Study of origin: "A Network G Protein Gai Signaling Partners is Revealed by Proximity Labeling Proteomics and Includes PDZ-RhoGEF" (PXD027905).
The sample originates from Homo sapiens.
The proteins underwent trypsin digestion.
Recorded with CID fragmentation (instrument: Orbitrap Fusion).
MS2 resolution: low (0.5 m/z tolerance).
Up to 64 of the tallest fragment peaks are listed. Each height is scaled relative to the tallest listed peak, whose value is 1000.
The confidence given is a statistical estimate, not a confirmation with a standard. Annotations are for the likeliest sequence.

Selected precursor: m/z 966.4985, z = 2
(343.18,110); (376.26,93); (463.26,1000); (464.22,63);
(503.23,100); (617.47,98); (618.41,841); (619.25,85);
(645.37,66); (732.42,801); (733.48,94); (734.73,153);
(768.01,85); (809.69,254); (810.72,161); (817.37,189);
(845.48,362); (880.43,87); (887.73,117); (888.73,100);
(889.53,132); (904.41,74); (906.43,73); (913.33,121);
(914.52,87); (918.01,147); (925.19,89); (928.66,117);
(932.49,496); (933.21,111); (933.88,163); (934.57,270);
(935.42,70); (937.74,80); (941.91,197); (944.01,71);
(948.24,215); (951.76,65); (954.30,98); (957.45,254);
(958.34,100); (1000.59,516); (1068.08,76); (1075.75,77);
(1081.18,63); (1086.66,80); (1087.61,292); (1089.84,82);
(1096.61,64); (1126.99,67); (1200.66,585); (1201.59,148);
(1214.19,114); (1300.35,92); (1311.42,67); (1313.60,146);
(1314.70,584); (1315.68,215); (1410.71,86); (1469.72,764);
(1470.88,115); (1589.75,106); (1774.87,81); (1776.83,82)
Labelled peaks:
y1 +K[TMT6plex]: 376.26
y2 +S: 463.26
y8: 1000.59
y9 +S: 1087.61
y10 +L: 1200.66
y12 +GG: 1314.70
y14 +C[Carbamidomethyl]N[Deamidated]: 1589.75
b1 +[TMT6plex]-I: 343.18
b2 +C[Carbamidomethyl]: 503.23
b3 +N[Deamidated]: 618.41
b6 +GGL: 845.48
b7 +S: 932.49
b9 +PG: 1086.66
b13: 1469.72
y4-H2O: 617.47
a7: 904.41
y5 or b5: 732.42
prec-H2O 2+: 957.45
y2 isotope: 464.22
b3 isotope: 619.25
y10 isotope: 1201.59
y12 isotope: 1315.68
b13 isotope: 1470.88
Shortlist:
* [TMT6plex]-IC[Carbamidomethyl]N[Deamidated]GGLSPGNPGDSK[TMT6plex], probability 0.40